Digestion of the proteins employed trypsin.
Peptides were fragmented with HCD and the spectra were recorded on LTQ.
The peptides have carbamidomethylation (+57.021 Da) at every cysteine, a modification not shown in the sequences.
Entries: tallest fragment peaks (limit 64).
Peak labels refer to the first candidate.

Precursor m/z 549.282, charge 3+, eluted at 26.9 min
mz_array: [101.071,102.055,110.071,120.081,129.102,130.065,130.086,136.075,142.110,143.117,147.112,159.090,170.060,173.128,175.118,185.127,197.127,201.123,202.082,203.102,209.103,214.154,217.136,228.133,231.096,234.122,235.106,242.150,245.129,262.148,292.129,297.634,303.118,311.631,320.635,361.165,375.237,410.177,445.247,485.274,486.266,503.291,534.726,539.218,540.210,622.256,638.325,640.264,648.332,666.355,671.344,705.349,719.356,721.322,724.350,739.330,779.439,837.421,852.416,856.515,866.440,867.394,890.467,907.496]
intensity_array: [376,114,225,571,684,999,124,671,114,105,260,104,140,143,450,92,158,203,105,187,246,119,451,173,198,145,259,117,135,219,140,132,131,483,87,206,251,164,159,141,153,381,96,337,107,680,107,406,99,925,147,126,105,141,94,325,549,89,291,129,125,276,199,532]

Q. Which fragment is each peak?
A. 666.355 = y(5); 622.256 = b(6)-18; 136.075 = imm(Y); 779.439 = y(6); 907.496 = y(7); 311.631 = b(6)-18^2; 175.118 = y(1); 640.264 = b(6); 503.291 = y(4); 101.071 = imm(Q); 539.218 = b(5); 739.330 = b(7); 867.394 = b(8); 375.237 = y(3); 209.103 = b(2); 110.071 = imm(H); 262.148 = y(2); 361.165 = b(7)-18^2; 201.123 = internal TV; 890.467 = y(7)-17; 231.096 = internal ET; 203.102 = internal ET-28; 228.133 = internal VQ; 410.177 = b(4); 445.247 = y(7)-18^2; 486.266 = y(4)-17; 173.128 = internal TV-28; 721.322 = b(7)-18; 292.129 = internal YQ; 214.154 = internal QL-28; 242.150 = internal QL; 102.055 = imm(E); 202.082 = internal SN; 320.635 = b(6)^2

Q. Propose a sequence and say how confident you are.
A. HASNETVQLYQLSR
Confidence in the match: 99%

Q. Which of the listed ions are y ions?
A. y1, y2, y3, y4, y5, y6 and y7.

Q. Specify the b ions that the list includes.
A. b2, b4, b5, b6, b7 and b8.

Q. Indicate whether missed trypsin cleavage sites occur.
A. No site was missed.

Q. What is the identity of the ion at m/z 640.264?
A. Peak m/z 640.264 -> b(6): the first 6 residues (HASNET), charge 1+.